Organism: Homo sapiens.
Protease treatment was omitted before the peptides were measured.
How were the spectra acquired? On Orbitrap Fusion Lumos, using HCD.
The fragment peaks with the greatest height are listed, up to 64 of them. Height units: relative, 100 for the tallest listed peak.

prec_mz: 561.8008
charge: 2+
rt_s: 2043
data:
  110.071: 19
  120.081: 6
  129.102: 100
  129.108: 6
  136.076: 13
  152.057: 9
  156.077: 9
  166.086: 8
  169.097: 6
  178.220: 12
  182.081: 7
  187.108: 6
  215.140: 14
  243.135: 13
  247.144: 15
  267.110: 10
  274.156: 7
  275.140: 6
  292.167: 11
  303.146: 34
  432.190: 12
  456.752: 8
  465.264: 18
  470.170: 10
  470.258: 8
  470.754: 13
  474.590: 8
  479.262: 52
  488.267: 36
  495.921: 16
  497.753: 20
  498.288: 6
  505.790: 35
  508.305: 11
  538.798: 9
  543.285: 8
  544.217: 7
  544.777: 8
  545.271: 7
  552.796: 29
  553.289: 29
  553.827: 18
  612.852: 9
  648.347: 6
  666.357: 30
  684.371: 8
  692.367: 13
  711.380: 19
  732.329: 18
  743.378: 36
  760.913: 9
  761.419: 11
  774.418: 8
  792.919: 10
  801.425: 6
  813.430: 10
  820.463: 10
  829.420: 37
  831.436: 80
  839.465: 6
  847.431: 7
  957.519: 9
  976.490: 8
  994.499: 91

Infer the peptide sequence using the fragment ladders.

The 2+ precursor at m/z 561.8008 corresponds to a neutral mass of 1121.587 Da.

Starting from water plus a proton (19.018), the y series reads from the C-terminus:
y1 166.086: +147.068 = F
y2 303.146: +137.060 = H
y3 432.190: +129.044 = E
y4 545.271: +113.081 = L/I
y6 774.418: +229.147 = maybe K + T; order not shown
y7 831.436: +57.018 = G
y8 994.499: +163.063 = Y
Remainder from the last y ion to MH+: 128.10 = K

Take a proton (1.007) as the start and read the b series from the N-terminus:
b2 292.167: +291.160 = maybe K + Y; order not shown
b? 820.463: +528.296 = a stretch that the mass alone does not identify
b? 957.519: +137.056 = H
From the final b ion to the whole peptide (MH+ minus water): 147.06 = F

The steps fix KYG[gap 229.147]LEHF, where a mass stands for residues that they leave open. Any L could be I.

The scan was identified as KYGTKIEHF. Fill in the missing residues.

Gap 229.147 -> TK (229.143)
Total: 1121.587 Da calculated, 1121.587 Da from the precursor.

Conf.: near certain
Marked peaks: Imm-H (110.07), Imm-F (120.08), Imm-Y (136.08), y1 (166.09), IE-28 internal (215.14), IE internal (243.14), EH internal (267.11), b2-18 (274.16), b2-17 (275.14), b2 (292.17), y2 (303.15), y3 (432.19), b8-18^2 (470.26), b8-17^2 (470.75), b8^2 (479.26), y8^2 (497.75), y4 (545.27), prec-18^2 (552.80), prec-17^2 (553.29), y6 (774.42), y7-18 (813.43), b7 (820.46), y7 (831.44), b8 (957.52), y8-18 (976.49), y8 (994.50)